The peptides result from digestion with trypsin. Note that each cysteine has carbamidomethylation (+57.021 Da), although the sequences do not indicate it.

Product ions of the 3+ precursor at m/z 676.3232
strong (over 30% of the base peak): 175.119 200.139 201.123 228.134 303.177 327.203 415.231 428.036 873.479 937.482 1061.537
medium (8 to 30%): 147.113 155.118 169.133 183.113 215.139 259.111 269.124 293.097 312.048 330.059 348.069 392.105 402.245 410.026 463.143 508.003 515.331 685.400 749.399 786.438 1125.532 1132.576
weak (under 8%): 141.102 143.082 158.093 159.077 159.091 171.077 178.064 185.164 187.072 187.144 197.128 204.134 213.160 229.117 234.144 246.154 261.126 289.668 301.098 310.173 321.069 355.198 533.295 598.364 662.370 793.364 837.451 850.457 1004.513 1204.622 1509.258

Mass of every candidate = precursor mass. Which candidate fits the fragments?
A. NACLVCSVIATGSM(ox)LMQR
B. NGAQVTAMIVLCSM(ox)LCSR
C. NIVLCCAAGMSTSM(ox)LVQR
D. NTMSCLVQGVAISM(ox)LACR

C, namely NIVLCCAAGMSTSM(ox)LVQR. b and y ions that find a matching peak: 2 for A, 1 for B, 11 for C and 1 for D.

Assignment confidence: 0.99
Fragment ions:
* 200.14 = a2
* 228.13 = b2
* 1061.54 = y10-CH4SO
* 873.48 = y8-CH4SO
* 175.12 = y1
* 327.20 = b3
* 937.48 = y8
* 303.18 = y2
* 515.33 = y4
* 749.40 = y6
* 685.40 = y6-CH4SO
* 402.25 = y3
* 392.11 = CCA internal
* 1132.58 = y11-CH4SO
* 1125.53 = y10
* 463.14 = CCAA internal
* 310.17 = b3-NH3
* 1004.51 = y9-CH4SO
* 598.36 = y5-CH4SO
* 158.09 = y1-NH3
* 662.37 = y5
* 850.46 = y7